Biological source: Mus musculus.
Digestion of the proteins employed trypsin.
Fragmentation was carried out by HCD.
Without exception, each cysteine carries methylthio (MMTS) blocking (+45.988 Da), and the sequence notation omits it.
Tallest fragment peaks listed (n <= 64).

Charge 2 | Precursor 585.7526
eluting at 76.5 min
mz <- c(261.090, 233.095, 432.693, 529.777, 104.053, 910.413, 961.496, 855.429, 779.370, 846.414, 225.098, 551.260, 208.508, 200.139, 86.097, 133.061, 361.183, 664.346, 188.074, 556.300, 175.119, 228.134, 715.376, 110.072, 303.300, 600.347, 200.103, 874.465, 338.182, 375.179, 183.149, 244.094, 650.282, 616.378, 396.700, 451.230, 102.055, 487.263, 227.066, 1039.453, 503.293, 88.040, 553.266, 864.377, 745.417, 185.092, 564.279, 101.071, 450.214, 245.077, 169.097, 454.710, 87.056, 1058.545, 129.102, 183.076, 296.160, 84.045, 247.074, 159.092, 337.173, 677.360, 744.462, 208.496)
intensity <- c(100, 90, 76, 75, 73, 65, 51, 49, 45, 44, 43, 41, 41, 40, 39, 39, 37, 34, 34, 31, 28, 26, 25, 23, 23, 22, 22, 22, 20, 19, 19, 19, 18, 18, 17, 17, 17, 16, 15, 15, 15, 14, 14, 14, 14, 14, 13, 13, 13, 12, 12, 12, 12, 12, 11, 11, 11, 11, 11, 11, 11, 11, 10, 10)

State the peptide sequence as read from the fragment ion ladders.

The precursor m/z of 585.7526 at charge 2+ translates to a neutral mass of 1169.491 Da.

y series, read from the C-terminus, starting from water plus a proton (19.018):
y1 175.119: +156.101 = R
y3 450.214: +275.095 = a gap that fits M(+15.99) + Q (order open)
y4 551.260: +101.046 = T
y5 664.346: +113.086 = L/I
y6 779.370: +115.024 = D
y7 910.413: +131.043 = M
y8 1039.453: +129.040 = E
Going from the last y ion to the whole peptide (MH+): 131.04 = M

The steps fix MEMDLT[gap 275.095]R, where a mass stands for residues that they leave open. Each L may be isoleucine.

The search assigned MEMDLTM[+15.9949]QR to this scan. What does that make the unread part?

Gap 275.095 -> M[+15.9949]Q (275.094)
Total: 1169.488 Da calculated, 1169.491 Da from the precursor.

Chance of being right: 0.99
Assignments:
- y1, 175.119
- y3, 450.214
- y4, 551.260
- y5, 664.346
- y6, 779.370
- y7, 910.413
- y8, 1039.453
- b2, 261.090
- y4-CH4SO, 487.263
- y5-CH4SO, 600.347
- y6-CH4SO, 715.376
- y7-CH4SO, 846.414
- a2, 233.095
- Imm-E-H2O, 84.045
- Imm-L/I, 86.097
- Imm-D, 88.040
- Imm-Q, 101.071
- Imm-E, 102.055
- Imm-M, 104.053
Another precursor seems to contribute: LPSEELVQTR [z=2] - y4 503.293, y5 616.378, y6 745.417, y7 874.465, y8 961.496, y9 1058.545